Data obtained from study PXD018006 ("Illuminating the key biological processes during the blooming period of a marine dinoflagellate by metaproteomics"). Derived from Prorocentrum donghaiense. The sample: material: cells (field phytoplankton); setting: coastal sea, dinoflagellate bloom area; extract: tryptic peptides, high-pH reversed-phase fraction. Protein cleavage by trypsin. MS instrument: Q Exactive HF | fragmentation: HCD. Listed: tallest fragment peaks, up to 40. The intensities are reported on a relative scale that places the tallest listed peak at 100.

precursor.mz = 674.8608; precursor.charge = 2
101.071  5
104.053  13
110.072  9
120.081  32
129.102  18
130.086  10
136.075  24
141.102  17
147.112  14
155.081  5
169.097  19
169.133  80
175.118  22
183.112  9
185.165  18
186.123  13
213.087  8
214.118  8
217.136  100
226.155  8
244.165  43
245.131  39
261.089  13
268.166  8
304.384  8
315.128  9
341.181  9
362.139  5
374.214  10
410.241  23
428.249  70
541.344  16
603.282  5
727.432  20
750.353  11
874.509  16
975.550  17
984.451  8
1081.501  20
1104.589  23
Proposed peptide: IMETFSVIPSPK
Match confidence: very high
Modifications: none | Mass error: -2.8 ppm | Explained intensity: 56% | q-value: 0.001 | Neutral mass: 1347.707 Da | Order not fixed by the main ion series: I1-M2, T4-F5, S6-I8, P9-S10
What each peak is: immonium M = 104.05 | immonium F = 120.08 | y1-H2O = 129.10 | y1-NH3 = 130.09 | y1 = 147.11 | a2 = 217.14 | y2-H2O = 226.16 | y2 = 244.17 | b2 = 245.13 | ME internal = 261.09 | MET internal = 362.14 | y4-H2O = 410.24 | y4 = 428.25 | y7 = 727.43 | y9 = 975.55 | y10 = 1104.59